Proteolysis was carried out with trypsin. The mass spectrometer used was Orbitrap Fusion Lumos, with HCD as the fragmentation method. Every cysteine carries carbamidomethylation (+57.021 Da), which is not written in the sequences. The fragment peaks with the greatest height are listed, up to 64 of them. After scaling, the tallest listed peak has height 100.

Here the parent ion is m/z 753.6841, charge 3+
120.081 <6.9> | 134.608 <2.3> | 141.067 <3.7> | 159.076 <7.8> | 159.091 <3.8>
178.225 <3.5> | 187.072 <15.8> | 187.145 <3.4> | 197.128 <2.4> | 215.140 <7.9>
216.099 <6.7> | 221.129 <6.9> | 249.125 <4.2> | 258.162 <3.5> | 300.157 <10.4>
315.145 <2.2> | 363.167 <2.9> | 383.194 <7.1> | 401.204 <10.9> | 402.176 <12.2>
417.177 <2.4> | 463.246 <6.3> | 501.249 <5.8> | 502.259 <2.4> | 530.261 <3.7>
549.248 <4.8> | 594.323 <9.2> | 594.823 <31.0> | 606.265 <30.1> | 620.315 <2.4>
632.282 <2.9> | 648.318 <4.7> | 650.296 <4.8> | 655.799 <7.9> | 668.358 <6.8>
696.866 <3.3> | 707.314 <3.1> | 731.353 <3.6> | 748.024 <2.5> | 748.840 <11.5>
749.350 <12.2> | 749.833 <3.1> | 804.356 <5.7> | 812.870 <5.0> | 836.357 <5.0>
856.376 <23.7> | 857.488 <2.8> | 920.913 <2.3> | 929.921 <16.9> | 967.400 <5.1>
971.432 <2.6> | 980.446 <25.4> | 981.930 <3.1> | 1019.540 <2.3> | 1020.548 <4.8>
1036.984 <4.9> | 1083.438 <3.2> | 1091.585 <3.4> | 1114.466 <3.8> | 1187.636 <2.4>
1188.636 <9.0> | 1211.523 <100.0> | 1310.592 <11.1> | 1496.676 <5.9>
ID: GEITFSQWVPFMEEDCRK
Match probability: 0.99
Molecular formula: C100H147N25O31S2
Calculated monoisotopic mass: 2258.0136 Da
Share of listed intensity explained: 70%
Cleavages seen: 12 of 17
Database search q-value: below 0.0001
Precursor neutral mass: 2258.030 Da
Stretches of unproven order: G1-E2, F5-S6, E14-D15, C16-K18
Marked peaks: immonium F at 120.081, a2 at 159.076, immonium W at 159.091, b2 at 187.072, IT-CO internal at 187.145, VP internal at 197.128, IT internal at 215.140, SQ internal at 216.099, TF-CO internal at 221.129, TF internal at 249.125, b3 at 300.157, QW internal at 315.145, FSQ internal at 363.167, b4-H2O at 383.194, b4 at 401.204, SQW internal at 402.176, y3 at 463.246, SQWV internal at 501.249, b5-H2O at 530.261, FSQW internal at 549.248, y9++ at 606.265, y10++ at 655.799, y5 at 707.314, y11++ at 748.840, y12-NH3++ at 804.356, y12++ at 812.870, y6 at 836.357, y14-H2O++ at 920.913, y14++ at 929.921, y7 at 967.400, y15-H2O++ at 971.432, y15++ at 980.446, y16++ at 1036.984, y8 at 1114.466, y9 at 1211.523, y10 at 1310.592, y11 at 1496.676